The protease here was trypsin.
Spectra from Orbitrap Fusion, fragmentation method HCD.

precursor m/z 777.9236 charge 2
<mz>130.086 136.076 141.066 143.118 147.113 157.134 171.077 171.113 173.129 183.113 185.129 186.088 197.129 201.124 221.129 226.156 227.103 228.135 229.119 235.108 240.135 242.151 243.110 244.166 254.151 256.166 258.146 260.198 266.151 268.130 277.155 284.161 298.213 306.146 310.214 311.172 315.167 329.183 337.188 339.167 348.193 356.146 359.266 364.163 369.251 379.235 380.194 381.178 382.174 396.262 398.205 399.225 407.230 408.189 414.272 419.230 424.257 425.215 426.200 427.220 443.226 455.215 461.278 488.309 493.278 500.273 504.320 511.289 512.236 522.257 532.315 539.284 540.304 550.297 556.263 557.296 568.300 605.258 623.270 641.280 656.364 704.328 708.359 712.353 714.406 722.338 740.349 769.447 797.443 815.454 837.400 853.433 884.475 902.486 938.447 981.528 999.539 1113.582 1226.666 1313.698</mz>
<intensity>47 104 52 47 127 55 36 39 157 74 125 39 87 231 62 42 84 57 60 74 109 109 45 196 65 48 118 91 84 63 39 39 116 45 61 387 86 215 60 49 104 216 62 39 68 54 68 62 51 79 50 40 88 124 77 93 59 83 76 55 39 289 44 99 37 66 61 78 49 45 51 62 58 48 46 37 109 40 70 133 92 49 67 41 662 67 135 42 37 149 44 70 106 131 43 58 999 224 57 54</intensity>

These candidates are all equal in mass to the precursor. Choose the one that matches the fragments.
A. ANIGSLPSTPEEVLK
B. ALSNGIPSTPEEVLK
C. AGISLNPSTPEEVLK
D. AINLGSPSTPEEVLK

Candidate C. Totals of matched b and y ions: 11 for A, 11 for B, 15 for C and 10 for D.

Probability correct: 0.99
Peak labels: 130.086 -> y1-NH3, 143.118 -> int(GI-CO), 147.113 -> y1, 171.113 -> int(GI), 173.129 -> int(IS-CO), 183.113 -> int(IS-H2O), 201.124 -> int(IS), 227.103 -> int(PE), 228.135 -> int(LN), 229.119 -> int(EV), 242.151 -> b3, 260.198 -> y2, 311.172 -> b4-H2O, 329.183 -> b4, 356.146 -> int(PEE), 359.266 -> y3, 399.225 -> y7-H2O^2+, 424.257 -> b5-H2O, 455.215 -> int(PEEV), 488.309 -> y4, 500.273 -> y9^2+, 512.236 -> int(PSTPE), 539.284 -> b6-NH3, 557.296 -> y10^2+, 568.300 -> int(PEEVL), 641.280 -> int(PSTPEE), 714.406 -> y6, 797.443 -> y7-H2O, 815.454 -> y7, 884.475 -> y8-H2O, 902.486 -> y8, 981.528 -> y9-H2O, 999.539 -> y9, 1113.582 -> y10, 1226.666 -> y11, 1313.698 -> y12
Probably mixed in: KEGIEVIDFGTNSTESVDYPK [z=3] - 244.166 -> y2, 258.146 -> b2, 315.167 -> b3, 407.230 -> y3, 522.257 -> y4, 656.364 -> b6, 708.359 -> y6, 769.447 -> b7, 837.400 -> y7, 938.447 -> y8